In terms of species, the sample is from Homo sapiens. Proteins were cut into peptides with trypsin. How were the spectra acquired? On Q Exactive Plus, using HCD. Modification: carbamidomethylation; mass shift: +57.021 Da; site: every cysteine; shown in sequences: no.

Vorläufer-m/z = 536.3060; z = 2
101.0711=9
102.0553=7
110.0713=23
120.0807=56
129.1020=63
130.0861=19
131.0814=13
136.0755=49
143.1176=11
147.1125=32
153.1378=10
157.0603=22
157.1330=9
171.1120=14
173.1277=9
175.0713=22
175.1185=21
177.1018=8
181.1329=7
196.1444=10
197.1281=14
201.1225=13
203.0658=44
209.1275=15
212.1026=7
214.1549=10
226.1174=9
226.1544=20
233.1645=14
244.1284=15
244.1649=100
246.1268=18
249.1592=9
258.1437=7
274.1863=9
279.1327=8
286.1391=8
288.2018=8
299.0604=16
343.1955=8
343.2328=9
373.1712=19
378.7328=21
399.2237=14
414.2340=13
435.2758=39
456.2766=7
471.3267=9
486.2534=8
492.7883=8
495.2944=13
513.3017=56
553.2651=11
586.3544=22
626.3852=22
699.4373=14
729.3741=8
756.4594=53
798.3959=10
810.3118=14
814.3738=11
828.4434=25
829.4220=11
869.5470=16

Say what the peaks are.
{"y1-H2O": 129.1020, "y1-NH3": 130.0861, "y1": 147.1125, "a2": 175.0713, "b2": 203.0658, "y2-H2O": 226.1544, "y2": 244.1649, "internal DLG": 286.1391, "internal DKV": 343.1955, "y3": 343.2328, "b4": 373.1712, "y7 2+": 378.7328, "internal DLGL": 399.2237, "internal GLDK": 414.2340, "y8 2+": 435.2758, "internal LDKV": 456.2766, "y4": 471.3267, "b5": 486.2534, "y9 2+": 492.7883, "y5": 586.3544, "y6": 699.4373, "b7": 729.3741, "y7": 756.4594, "b8": 828.4434, "y8": 869.5470}

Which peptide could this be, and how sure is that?
  SDLGLDKVPK (0.99)

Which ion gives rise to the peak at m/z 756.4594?
That's y7 at m/z 756.4594, in other words the last 7 residues (GLDKVPK), charge 1+.

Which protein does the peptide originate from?
Decorin (DCN, P07585), residues 68 to 77.